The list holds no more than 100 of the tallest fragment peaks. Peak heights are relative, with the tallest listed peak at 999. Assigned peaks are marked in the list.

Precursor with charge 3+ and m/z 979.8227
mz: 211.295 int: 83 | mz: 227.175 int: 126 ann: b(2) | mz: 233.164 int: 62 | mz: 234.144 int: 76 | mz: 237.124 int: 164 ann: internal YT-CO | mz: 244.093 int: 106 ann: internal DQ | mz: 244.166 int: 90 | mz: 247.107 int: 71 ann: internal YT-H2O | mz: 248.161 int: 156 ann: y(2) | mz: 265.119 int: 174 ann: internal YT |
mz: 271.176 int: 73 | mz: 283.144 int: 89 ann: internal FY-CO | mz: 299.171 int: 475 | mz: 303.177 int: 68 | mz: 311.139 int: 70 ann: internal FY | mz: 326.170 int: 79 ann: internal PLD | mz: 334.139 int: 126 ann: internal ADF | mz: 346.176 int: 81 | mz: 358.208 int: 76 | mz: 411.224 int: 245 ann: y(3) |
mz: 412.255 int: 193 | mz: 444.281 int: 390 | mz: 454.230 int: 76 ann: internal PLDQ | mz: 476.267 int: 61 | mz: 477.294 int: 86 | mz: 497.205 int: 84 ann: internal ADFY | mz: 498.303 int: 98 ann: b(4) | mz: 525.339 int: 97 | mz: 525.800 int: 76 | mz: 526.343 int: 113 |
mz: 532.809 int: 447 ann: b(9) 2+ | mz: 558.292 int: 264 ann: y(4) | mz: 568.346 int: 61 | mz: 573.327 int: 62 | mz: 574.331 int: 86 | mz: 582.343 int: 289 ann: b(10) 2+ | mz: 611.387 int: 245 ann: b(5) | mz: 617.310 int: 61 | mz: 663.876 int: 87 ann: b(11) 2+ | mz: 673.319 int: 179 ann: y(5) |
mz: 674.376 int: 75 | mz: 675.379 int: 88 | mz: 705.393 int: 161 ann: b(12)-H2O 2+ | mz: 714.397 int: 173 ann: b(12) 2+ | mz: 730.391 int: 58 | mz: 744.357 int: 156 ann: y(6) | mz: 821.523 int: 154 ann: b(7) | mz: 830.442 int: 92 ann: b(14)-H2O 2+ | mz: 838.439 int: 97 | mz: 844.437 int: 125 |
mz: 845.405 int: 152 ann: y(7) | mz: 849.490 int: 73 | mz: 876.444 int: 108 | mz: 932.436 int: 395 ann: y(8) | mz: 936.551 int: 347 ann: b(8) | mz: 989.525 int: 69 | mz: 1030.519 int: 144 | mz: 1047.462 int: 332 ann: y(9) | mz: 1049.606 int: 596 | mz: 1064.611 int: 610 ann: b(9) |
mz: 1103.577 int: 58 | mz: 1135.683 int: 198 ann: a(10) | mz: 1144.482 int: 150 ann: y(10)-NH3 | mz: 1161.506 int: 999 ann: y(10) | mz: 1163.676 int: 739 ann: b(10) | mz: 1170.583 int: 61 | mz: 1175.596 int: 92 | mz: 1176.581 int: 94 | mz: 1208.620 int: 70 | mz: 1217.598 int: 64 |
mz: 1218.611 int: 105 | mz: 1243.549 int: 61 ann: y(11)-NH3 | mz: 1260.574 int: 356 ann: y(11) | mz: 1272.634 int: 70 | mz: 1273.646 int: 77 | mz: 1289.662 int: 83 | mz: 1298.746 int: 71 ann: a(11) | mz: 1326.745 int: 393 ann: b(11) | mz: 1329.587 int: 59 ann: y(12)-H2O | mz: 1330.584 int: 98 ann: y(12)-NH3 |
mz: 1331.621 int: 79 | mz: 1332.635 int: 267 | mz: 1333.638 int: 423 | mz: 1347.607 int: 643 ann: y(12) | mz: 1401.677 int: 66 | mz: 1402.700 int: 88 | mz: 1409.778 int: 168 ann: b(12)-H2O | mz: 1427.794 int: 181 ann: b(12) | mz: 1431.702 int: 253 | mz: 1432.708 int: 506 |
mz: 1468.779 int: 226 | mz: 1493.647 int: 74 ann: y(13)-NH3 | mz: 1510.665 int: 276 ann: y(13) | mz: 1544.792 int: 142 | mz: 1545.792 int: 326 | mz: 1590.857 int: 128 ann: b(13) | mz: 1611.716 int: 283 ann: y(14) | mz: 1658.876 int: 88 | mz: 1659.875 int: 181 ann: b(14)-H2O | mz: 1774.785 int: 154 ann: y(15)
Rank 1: LIDRLPLDQVYTYSVNDSTADFYTK, 99%
Mass error: +0.6 ppm; Share of listed intensity explained: 61%; Backbone bonds with an ion: 20 of 24; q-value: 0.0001; From protein: UDP-N-acetylmuramoyl-L-alanyl-D-glutamate--2,6-diaminopimelate ligase (murE, Q55469); Protein positions: 260-284; Protein's organism: Synechocystis sp.

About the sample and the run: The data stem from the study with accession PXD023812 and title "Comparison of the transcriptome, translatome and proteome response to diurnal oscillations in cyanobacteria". The sample was prepared from Synechocystis sp. PCC 6803 substr. GT-I. Experimental condition: strain: PCC 6803 substrain GT-I; material: cells; medium: BG-11; setting: turbidostat photobioreactor, artificial day-night light regime, 7% CO2. Proteolytic enzyme: trypsin. Spectra were recorded on Q Exactive HF using HCD fragmentation.